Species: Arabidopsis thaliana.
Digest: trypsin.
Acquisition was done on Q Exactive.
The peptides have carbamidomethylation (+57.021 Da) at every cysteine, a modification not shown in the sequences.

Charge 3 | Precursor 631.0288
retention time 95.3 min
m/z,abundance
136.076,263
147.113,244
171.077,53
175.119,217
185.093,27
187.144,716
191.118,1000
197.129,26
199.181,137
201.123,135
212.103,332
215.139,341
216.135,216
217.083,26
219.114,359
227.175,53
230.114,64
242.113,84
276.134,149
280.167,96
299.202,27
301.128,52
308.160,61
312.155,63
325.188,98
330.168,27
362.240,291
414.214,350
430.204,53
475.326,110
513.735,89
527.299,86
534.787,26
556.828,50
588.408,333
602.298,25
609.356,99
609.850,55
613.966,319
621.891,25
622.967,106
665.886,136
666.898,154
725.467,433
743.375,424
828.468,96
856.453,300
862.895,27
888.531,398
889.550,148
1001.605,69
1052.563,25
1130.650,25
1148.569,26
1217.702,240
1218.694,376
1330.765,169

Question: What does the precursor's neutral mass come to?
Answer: M = (m/z − 1.00728) × 3 = 1890.065 Da.

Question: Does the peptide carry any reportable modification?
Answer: No, nothing to report.

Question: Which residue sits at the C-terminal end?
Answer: K, that is, lysine.

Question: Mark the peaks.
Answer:
147.113	y1 +K
362.240	y3 +SK
475.326	y4 +I
588.408	y5 +I
725.467	y6 +H
888.531	y7 +Y
1001.605	y8 +I
1130.650	y9 +E
1217.702	y10 +S
609.356	y10++
1330.765	y11 +L
665.886	y11++
219.114	b2 +AF
556.828	y9-H2O++
828.468	y14-NH3++
430.204	b4-H2O
191.118	a2
187.144	internal TI-CO
197.129	internal TI-H2O
199.181	internal IL-CO
201.123	internal LS
212.103	internal QT-H2O
215.139	internal TI
216.135	internal SK
217.083	internal SE
227.175	internal IL
230.114	internal QT
276.134	internal FQ
301.128	internal YH
312.155	internal LSE-H2O
330.168	internal LSE
414.214	internal IYH
527.299	internal IYHI
136.076	Y immonium

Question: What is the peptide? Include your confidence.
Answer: AFQTILSEIYHIISKK
Confidence in the match: 99%

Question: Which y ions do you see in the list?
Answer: y1, y3, y4, y5, y6, y7, y8, y9, y10 and y11.